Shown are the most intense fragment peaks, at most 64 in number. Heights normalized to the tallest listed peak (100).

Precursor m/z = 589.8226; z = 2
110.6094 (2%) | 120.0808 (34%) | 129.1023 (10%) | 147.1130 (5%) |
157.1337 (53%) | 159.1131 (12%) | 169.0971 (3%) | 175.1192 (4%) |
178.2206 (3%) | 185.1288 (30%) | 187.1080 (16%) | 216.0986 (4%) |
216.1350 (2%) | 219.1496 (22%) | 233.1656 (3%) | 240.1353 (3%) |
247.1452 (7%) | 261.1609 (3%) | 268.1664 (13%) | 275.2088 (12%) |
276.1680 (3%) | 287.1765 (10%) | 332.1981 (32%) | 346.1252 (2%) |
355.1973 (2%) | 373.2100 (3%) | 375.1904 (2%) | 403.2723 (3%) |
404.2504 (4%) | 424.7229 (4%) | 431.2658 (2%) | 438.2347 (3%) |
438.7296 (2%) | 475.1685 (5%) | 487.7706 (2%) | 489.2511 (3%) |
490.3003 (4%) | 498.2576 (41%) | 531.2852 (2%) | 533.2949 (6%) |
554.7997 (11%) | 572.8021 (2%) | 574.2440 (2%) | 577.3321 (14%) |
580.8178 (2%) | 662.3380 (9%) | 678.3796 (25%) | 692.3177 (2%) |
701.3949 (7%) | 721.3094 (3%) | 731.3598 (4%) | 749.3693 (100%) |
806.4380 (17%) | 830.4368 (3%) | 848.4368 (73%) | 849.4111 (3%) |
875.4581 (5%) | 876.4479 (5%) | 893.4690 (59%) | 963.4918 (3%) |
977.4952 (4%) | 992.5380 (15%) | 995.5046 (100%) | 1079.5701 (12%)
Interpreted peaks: 175.1192 [y1 +R]; 276.1680 [y2 +T]; 490.3003 [y4 +TL]; 577.3321 [y5 +S]; 678.3796 [y6 +T]; 806.4380 [y7 +Q]; 893.4690 [y8 +S]; 992.5380 [y9 +V]; 1079.5701 [y10 +S]; 187.1080 [b2 +VS]; 373.2100 [b4 +VS]; 875.4581 [y8-H2O]; 876.4479 [y8-NH3]; 438.2347 [y8-H2O^2]; 438.7296 [y8-NH3^2]; 487.7706 [y9-H2O^2]; 531.2852 [y10-H2O^2]; 169.0971 [b2-H2O]; 268.1664 [b3-H2O]; 355.1973 [b4-H2O]; 159.1131 [a2]; 580.8178 [p-H2O^2]
Proposed peptide: VSVSQTSTLTR [near certain, 99%]
Mods: none
Monoisotopic mass: 1177.6303 Da
Intensity explained: 26%
Bonds covered: 9 of 10
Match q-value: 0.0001
Stretches of unproven order: T8-L9

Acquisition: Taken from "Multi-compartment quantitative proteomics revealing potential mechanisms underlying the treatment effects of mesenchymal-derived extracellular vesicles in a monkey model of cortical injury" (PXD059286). Derived from Macaca mulatta. Recorded for this sample: material: depleted plasma; health: cortical injury of primary motor cortex; time: 14 days after injury (before second infusion). Digest: trypsin. Instrument and fragmentation method: Orbitrap Fusion Lumos, HCD.